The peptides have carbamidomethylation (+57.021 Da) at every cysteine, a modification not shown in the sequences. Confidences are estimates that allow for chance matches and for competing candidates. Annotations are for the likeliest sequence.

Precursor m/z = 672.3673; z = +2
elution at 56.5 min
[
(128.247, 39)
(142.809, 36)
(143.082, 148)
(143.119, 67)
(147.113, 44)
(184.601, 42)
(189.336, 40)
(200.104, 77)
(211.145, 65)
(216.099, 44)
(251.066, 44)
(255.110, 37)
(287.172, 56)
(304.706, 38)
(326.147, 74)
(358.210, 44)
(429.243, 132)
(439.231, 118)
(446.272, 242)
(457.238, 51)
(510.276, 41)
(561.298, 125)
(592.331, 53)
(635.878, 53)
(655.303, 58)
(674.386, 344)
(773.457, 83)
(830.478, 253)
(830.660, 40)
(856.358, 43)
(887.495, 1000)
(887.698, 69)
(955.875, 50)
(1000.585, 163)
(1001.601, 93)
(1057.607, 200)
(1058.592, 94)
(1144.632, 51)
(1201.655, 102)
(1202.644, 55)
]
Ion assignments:
* 887.495 = y_9
* 674.386 = y_6
* 830.478 = y_8
* 446.272 = y_4
* 1057.607 = y_11
* 1000.585 = y_10
* 143.082 = b_2
* 429.243 = y_4-NH3
* 561.298 = y_5
* 439.231 = b_6-H2O
* 1201.655 = y_13
* 773.457 = y_7
* 200.104 = b_3
* 326.147 = b_5-H2O
* 592.331 = y_13-H2O^2
* 1144.632 = y_12
* 457.238 = b_6
* 216.099 = internal-AGS
Top hit: AAGSGLGGVIDGTLR, probability 0.99
PTMs: none
Formula: C56H98N18O20
Calculated mass: 1342.7205 Da
Precursor mass error: -0.3 ppm
Intensity explained: 74%
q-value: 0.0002
Protein match: DNA, SC023 (AO090023000745, Q2UGR4)
Location: 108-122
Precursor neutral mass: 1342.720 Da
Residues the ladder does not order: G12-R15

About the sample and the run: The study's record names Lathyrus oleraceus and Aspergillus oryzae RIB40. Recorded for this sample: material: aqueous extract of colonized pea; time: 7 days; medium: whole yellow pea (solid-state fermentation). Proteolysis: trypsin. Spectrometer: Orbitrap Exploris 480.